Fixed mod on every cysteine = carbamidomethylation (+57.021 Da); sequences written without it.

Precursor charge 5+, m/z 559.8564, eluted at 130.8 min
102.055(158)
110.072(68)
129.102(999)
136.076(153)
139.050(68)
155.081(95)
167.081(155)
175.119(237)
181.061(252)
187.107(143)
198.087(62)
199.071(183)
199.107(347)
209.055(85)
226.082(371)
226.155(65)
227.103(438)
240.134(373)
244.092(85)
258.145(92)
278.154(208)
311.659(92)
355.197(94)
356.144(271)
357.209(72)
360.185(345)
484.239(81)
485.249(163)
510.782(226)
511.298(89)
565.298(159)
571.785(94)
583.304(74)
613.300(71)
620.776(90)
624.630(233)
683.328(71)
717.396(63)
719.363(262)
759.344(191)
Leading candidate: ENPEEKVPEKPPT[Phospho]PKES[Phospho]PHFYR 0.90
Modifications: phosphorylation on T13 and phosphorylation on S17
Molecular formula: C119H181N31O43P2
From protein: Junctophilin-1 (JPH1, Q9HDC5)
Residues: 436-457
Taxon: Homo sapiens
Order not shown by the fragments: E1-N2, P3-T13, P14-S17, F20-Y21
Peaks accounted for: 175.119 = y1; 485.249 = y3; 311.659 = y4++; 719.363 = y5; 360.185 = y5++; 620.776 = y9++; 244.092 = b2; 571.785 = y9-H3PO4++; 759.344 = y12-H3PO4++; 226.082 = b2-H2O; 102.055 = a1; 355.197 = int PEK; 356.144 = int PEE; 484.239 = int PEEK; 583.304 = int PEEKV; 110.072 = immonium H; 136.076 = immonium Y

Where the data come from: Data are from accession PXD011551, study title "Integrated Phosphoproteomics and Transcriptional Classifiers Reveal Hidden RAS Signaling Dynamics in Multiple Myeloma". The sample originates from Homo sapiens. Sample conditions: health: multiple myeloma; strain: MM.1S; extract: phosphopeptide enrichment (Fe3+-IMAC). The proteins underwent trypsin digestion. Fragment spectra were generated by HCD and measured on Q Exactive Plus.